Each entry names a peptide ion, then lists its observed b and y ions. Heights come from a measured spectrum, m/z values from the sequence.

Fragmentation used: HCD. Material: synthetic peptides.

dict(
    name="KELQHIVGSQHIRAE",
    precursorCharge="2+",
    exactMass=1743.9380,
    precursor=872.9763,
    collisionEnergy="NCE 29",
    ms2={258.145: (607, "b2"), 371.229: (965, "b3"), 375.199: (2766, "y3"), 488.283: (1543, "y4"), 499.287: (1053, "b4"), 623.836: (1569, "y11(2+)"), 625.342: (1641, "y5"), 636.346: (4487, "b5"), 687.865: (1002, "y12(2+)"), 744.408: (3538, "y13(2+)"), 749.430: (5947, "b6"), 753.400: (859, "y6"), 763.931: (1956, "b13(2+)"), 799.450: (990, "b14(2+)"), 808.929: (4536, "y14(2+)"), 840.432: (1725, "y7"), 848.499: (3267, "b7"), 897.454: (9595, "y8"), 905.520: (687, "b8"), 996.522: (10000, "y9"), 1109.606: (5405, "y10"), 1246.665: (5068, "y11"), 1370.754: (732, "b12"), 1374.724: (959, "y12")}
)

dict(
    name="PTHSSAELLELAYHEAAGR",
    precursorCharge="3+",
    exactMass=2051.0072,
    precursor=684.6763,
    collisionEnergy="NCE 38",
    ms2={175.119: (3740, "y1"), 199.108: (1782, "b2"), 212.103: (743, "b4(2+)"), 232.140: (991, "y2"), 252.132: (864, "y5(2+)"), 303.178: (1178, "y3"), 320.662: (5376, "y6(2+)"), 336.167: (761, "b3"), 355.659: (1106, "b7(2+)"), 374.215: (4893, "y4"), 402.193: (1982, "y7(2+)"), 412.201: (2085, "b8(2+)"), 423.199: (609, "b4"), 437.712: (1016, "y8(2+)"), 468.743: (1057, "b9(2+)"), 494.254: (1396, "y9(2+)"), 503.257: (8198, "y5"), 533.264: (1040, "b10(2+)"), 558.775: (552, "y10(2+)"), 581.268: (659, "b6"), 615.317: (933, "y11(2+)"), 640.316: (10000, "y6"), 710.310: (4377, "b7"), 803.379: (7822, "y7"), 815.415: (504, "y15(2+)"), 823.394: (4912, "b8"), 874.417: (8374, "y8"), 875.426: (4084, "b16(2+)"), 936.479: (2020, "b9"), 987.501: (4487, "y9"), 1065.521: (2898, "b10"), 1116.543: (4673, "y10"), 1229.627: (2788, "y11")}
)

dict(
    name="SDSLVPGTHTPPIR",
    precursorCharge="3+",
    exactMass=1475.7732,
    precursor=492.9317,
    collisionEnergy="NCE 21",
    ms2={175.119: (43, "y1"), 203.066: (1855, "b2"), 241.658: (20, "y4(2+)"), 290.098: (687, "b3"), 360.711: (56, "y6(2+)"), 385.256: (26, "y3"), 403.182: (588, "b4"), 411.235: (36, "y7(2+)"), 439.746: (146, "y8(2+)"), 482.309: (344, "y4"), 488.272: (10000, "y9(2+)"), 502.251: (646, "b5"), 537.806: (4080, "y10(2+)"), 583.356: (128, "y5"), 594.348: (1031, "y11(2+)"), 637.864: (4968, "y12(2+)"), 695.378: (339, "y13(2+)"), 720.415: (60, "y6"), 821.463: (21, "y7"), 878.484: (15, "y8"), 975.537: (356, "y9")}
)

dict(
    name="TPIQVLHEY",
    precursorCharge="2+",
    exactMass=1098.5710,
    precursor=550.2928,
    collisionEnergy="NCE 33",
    ms2={182.081: (1781, "y1"), 199.108: (5146, "b2"), 311.124: (695, "y2"), 312.192: (2141, "b3"), 394.701: (146, "y6(2+)"), 395.235: (4558, "b7(2+)"), 440.250: (2140, "b4"), 448.183: (9082, "y3"), 451.243: (798, "y7(2+)"), 459.756: (2488, "b8(2+)"), 499.769: (10000, "y8(2+)"), 539.319: (2075, "b5"), 561.267: (3455, "y4"), 652.403: (2283, "b6"), 660.335: (3760, "y5"), 788.394: (6440, "y6"), 901.478: (4597, "y7"), 918.504: (166, "b8"), 998.531: (925, "y8")}
)

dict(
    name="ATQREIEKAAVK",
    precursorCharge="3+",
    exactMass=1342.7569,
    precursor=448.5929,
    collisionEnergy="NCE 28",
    ms2={147.113: (5659, "y1"), 173.092: (2162, "b2"), 229.130: (113, "b4(2+)"), 246.181: (1085, "y2"), 258.679: (941, "y5(2+)"), 293.651: (914, "b5(2+)"), 317.218: (1018, "y3"), 323.200: (336, "y6(2+)"), 379.742: (936, "y7(2+)"), 388.255: (3218, "y4"), 414.714: (288, "b7(2+)"), 457.252: (363, "b4"), 478.762: (545, "b8(2+)"), 514.280: (2664, "b9(2+)"), 516.350: (2649, "y5"), 522.314: (1288, "y9(2+)"), 549.799: (3958, "b10(2+)"), 586.343: (10000, "y10(2+)"), 599.333: (1989, "b11(2+)"), 636.867: (8765, "y11(2+)"), 645.393: (3064, "y6"), 699.378: (2335, "b6"), 828.421: (3943, "b7"), 956.516: (605, "b8"), 1027.553: (223, "b9")}
)

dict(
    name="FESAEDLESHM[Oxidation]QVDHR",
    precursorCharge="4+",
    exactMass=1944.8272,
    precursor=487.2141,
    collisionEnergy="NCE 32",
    ms2={175.119: (2512, "y1"), 277.118: (2185, "b2"), 312.178: (10000, "y2"), 364.150: (348, "b3"), 423.200: (292, "y10(3+)"), 427.205: (989, "y3"), 435.187: (373, "b4"), 469.717: (778, "y7(2+)"), 513.233: (2330, "y8(2+)"), 526.273: (683, "y4"), 564.230: (551, "b5"), 577.754: (2079, "y9(2+)"), 634.296: (1312, "y10(2+)"), 654.332: (820, "y5"), 679.257: (735, "b6"), 691.810: (2302, "y11(2+)"), 791.849: (315, "y13(2+)"), 792.341: (332, "b7"), 938.426: (277, "y7"), 1025.458: (316, "y8")}
)

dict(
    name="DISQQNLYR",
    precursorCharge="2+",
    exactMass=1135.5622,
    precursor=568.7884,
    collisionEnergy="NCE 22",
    ms2={175.119: (1210, "y1"), 229.118: (4460, "b2"), 316.150: (1140, "b3"), 338.182: (2399, "y2"), 347.188: (87, "y5(2+)"), 411.217: (824, "y6(2+)"), 444.209: (558, "b4"), 451.266: (840, "y3"), 454.733: (10000, "y7(2+)"), 511.275: (469, "y8(2+)"), 565.309: (2642, "y4"), 572.267: (674, "b5"), 686.310: (291, "b6"), 693.368: (4185, "y5"), 799.394: (635, "b7"), 821.426: (1891, "y6"), 908.458: (9951, "y7"), 962.458: (212, "b8")}
)

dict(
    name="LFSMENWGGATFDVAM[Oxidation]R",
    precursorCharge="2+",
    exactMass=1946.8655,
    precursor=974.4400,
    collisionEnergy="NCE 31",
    ms2={175.119: (1191, "y1"), 261.160: (2235, "b2"), 322.154: (746, "y2"), 348.192: (3242, "b3"), 393.191: (2473, "y3"), 492.260: (2578, "y4"), 607.287: (1505, "y5"), 608.275: (752, "b5"), 722.318: (427, "b6"), 735.328: (117, "y13(2+)"), 754.355: (1617, "y6"), 855.403: (2549, "y7"), 908.397: (808, "b7"), 926.440: (1045, "y8"), 983.461: (3257, "y9"), 1040.483: (10000, "y10"), 1226.562: (2852, "y11"), 1340.605: (1857, "y12"), 1341.593: (1077, "b12"), 1469.648: (669, "y13")}
)